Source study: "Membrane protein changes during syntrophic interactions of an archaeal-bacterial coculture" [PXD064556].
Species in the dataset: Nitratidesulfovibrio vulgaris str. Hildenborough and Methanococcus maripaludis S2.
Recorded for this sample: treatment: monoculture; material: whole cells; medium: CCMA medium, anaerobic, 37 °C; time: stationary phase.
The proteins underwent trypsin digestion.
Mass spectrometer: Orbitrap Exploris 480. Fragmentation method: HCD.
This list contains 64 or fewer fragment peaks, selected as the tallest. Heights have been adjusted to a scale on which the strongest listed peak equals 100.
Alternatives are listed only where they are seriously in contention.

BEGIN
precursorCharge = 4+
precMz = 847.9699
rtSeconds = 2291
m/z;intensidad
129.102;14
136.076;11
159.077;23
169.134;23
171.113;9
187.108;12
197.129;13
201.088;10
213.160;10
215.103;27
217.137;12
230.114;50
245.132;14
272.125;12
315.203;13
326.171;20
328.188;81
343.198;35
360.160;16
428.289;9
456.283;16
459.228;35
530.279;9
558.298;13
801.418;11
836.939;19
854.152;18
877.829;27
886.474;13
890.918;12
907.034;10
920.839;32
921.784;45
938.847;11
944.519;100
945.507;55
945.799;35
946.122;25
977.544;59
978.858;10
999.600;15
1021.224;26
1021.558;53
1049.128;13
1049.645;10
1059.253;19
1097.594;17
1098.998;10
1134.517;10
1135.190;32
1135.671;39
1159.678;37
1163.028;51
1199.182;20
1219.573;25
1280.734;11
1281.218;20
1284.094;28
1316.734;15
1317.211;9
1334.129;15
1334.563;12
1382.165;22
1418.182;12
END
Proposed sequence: VDLMVAEAYQGDVGKGIVRIDPLTMEKLSLK
P(correct): 90%
Modified residues: none
Formula: C150H254N38O46S2
Monoisotopic mass: 3387.8146 Da
Precursor mass error: +10.6 ppm
Cleavages seen: 12 of 30
Protein match: CDC48 cell division cycle protein family member (MMP0176, Q6M0U2)
Order not shown by the fragments: V1-D2, Q10-D12, G14-K15, G16-D21, P22-K31
Identified fragments: y26^3 at 944.52 | b3 at 328.19 | y27^3 at 977.54 | y28^3 iso1 at 1021.56 | y10 at 1159.68 | b4 at 459.23 | y25^3 at 920.84 | y24^3 at 877.83 | b2 at 215.10 | y28^3 at 1021.22 | y22^2 at 1199.18 | int(IDP) at 326.17 | y23^3 at 854.15 | int(DLM) at 360.16 | y18^2 at 999.60 | y1-H2O at 129.10 | b5 at 558.30 | y19^2 at 1049.13 | int(AEA) at 272.13 | a2 at 187.11 | immonium Y at 136.08 | y16^2 at 907.03